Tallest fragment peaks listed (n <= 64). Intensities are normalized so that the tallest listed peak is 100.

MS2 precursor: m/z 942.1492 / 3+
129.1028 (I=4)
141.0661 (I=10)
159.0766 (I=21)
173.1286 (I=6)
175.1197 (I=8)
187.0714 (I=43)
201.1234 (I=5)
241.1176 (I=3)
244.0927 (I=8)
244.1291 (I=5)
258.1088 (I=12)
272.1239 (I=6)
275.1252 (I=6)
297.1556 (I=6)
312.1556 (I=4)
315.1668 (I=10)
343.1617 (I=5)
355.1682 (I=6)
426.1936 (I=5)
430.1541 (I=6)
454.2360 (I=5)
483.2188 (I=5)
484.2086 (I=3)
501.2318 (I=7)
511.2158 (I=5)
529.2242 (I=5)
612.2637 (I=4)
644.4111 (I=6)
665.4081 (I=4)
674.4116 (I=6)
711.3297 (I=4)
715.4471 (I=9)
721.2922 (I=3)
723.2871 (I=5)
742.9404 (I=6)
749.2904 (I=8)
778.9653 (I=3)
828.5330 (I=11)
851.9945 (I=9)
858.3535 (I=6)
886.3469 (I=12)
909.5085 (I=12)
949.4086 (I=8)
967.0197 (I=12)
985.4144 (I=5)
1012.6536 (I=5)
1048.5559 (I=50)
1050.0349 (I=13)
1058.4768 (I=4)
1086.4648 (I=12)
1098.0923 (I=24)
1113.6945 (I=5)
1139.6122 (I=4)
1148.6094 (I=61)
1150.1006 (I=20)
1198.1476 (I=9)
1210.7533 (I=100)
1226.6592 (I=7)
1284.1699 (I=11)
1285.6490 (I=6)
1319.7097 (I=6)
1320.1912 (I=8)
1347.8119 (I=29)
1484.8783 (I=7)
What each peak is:
175.1197	y(1)+
644.4111	y(6)+
715.4471	y(7)+
828.5330	y(8)+
1012.6536	y(10)+
1113.6945	y(11)+
1210.7533	y(12)+
1347.8119	y(13)+
674.4116	y(13)++
1484.8783	y(14)+
742.9404	y(14)++
851.9945	y(16)++
909.5085	y(17)++
967.0197	y(18)++
1048.5559	y(19)++
1098.0923	y(20)++
1148.6094	y(21)++
1198.1476	y(22)++
1226.6592	y(23)++
1284.1699	y(24)++
187.0714	b(2)+
258.1088	b(3)+
430.1541	b(5)+
529.2242	b(6)+
665.4081	y(13)-H2O++
1139.6122	y(21)-H2O++
511.2158	b(6)-H2O+
612.2637	b(7)-H2O+
711.3297	b(8)-H2O+
159.0766	a(2)+
501.2318	a(6)+
173.1286	VT-CO internal
201.1234	VT internal
244.0927	AN(+0.98)G internal
272.1239	N(+0.98)GV internal
275.1252	HH internal
343.1617	AN(+0.98)GV internal
Proposed sequence: GEAN(+0.98)GVTVYDDFAHHPTAILATLAALR
Estimated confidence: 99%
Formula: C126H194N34O40 | Calculated monoisotopic mass: 2823.4192 Da | Bond coverage: 19 of 26 | Observed mass: 2823.426 Da

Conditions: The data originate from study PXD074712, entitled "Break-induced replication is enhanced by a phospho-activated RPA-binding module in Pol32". Species listed for the study: Escherichia coli and Saccharomyces cerevisiae. Sample details: material: recombinant Trx-Pol32 RBM (aa 248-264) fusion protein expressed in E. coli; treatment: in vitro kinase reaction with TAP-tagged Cka2. Enzyme used for proteolysis: trypsin. Instrument and fragmentation method: Orbitrap Exploris 480, HCD.